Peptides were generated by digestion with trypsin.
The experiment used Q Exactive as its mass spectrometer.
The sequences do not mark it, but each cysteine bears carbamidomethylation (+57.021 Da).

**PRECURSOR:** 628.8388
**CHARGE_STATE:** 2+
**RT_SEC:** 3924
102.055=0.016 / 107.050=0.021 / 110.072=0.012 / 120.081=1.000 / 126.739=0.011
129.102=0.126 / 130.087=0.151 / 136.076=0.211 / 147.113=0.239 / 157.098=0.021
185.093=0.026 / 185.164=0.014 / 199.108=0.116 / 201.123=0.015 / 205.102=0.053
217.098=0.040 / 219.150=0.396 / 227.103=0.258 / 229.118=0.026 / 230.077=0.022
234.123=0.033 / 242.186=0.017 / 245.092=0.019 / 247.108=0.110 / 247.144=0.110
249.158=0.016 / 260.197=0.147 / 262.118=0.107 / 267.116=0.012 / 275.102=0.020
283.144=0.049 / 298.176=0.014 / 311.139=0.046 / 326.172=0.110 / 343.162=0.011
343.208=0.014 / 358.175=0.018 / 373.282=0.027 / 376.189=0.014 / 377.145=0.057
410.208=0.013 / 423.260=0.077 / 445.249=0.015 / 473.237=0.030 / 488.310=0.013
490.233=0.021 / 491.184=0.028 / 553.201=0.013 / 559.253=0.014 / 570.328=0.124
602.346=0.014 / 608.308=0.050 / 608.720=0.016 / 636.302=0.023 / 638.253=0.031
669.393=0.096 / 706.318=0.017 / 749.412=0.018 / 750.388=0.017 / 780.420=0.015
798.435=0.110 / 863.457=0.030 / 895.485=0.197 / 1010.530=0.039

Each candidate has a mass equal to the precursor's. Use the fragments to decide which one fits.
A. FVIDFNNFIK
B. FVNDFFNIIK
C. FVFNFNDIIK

C fits best. How many b and y ions does each candidate match? 4 for A, 5 for B and 9 for C.

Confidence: 0.99
Matched peaks: [(120.081, "imm. F"), (219.150, "a2"), (147.113, "y1"), (130.087, "y1-NH3"), (260.197, "y2"), (129.102, "y1-H2O"), (247.144, "b2"), (262.118, "int(FN)"), (377.145, "int(FND)"), (1010.530, "y8"), (234.123, "int(FN-CO)"), (863.457, "y7"), (373.282, "y3"), (229.118, "int(DI)"), (230.077, "int(ND)"), (490.233, "int(FNDI)"), (749.412, "y6"), (242.186, "y2-H2O"), (201.123, "int(DI-CO)"), (602.346, "y5"), (488.310, "y4"), (343.162, "int(NDI)")]